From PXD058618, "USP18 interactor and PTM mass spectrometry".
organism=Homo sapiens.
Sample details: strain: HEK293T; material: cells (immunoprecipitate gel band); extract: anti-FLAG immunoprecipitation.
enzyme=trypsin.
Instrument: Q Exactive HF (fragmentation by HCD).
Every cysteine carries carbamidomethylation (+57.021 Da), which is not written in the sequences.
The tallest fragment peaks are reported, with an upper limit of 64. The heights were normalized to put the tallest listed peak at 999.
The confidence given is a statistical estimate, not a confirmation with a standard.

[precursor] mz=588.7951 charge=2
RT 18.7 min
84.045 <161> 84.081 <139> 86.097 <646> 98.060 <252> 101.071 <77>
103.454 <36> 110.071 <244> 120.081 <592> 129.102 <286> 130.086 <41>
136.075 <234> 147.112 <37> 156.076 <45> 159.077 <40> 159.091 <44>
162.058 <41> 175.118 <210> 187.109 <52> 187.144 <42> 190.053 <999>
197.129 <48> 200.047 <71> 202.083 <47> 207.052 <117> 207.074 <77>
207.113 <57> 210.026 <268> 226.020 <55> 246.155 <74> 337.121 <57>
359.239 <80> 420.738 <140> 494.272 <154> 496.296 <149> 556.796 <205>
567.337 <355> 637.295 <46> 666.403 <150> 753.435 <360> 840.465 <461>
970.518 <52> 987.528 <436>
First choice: [Acetyl]-M[Oxidation]FSSVAHLAR, probability 99%
Formula: C51H81N15O15S
Calculated monoisotopic mass: 1175.5757 Da
Share of listed intensity explained: 71%
Cleavages seen: 9 of 9
Protein: Solute carrier family 25 member 3 (SLC25A3, Q00325)
Organism: Homo sapiens
Order taken from the database: none
Fragment assignments:
84.045 <161>(unassigned) 84.081 <139>(unassigned) 86.097 <646>(imm(L/I)) 98.060 <252>(unassigned) 101.071 <77>(unassigned)
103.454 <36>(unassigned) 110.071 <244>(imm(H)) 120.081 <592>(imm(F)) 129.102 <286>(unassigned) 130.086 <41>(unassigned)
136.075 <234>(unassigned) 147.112 <37>(unassigned) 156.076 <45>(unassigned) 159.077 <40>(unassigned) 159.091 <44>(unassigned)
162.058 <41>(a1) 175.118 <210>(y1) 187.109 <52>(int. SV) 187.144 <42>(unassigned) 190.053 <999>(b1)
197.129 <48>(unassigned) 200.047 <71>(unassigned) 202.083 <47>(unassigned) 207.052 <117>(unassigned) 207.074 <77>(unassigned)
207.113 <57>(unassigned) 210.026 <268>(unassigned) 226.020 <55>(unassigned) 246.155 <74>(y2) 337.121 <57>(b2)
359.239 <80>(y3) 420.738 <140>(y8(2+)) 494.272 <154>(y9(2+)) 496.296 <149>(y4) 556.796 <205>(parent-CH4SO(2+))
567.337 <355>(y5) 637.295 <46>(unassigned) 666.403 <150>(y6) 753.435 <360>(y7) 840.465 <461>(y8)
970.518 <52>(y9-NH3) 987.528 <436>(y9)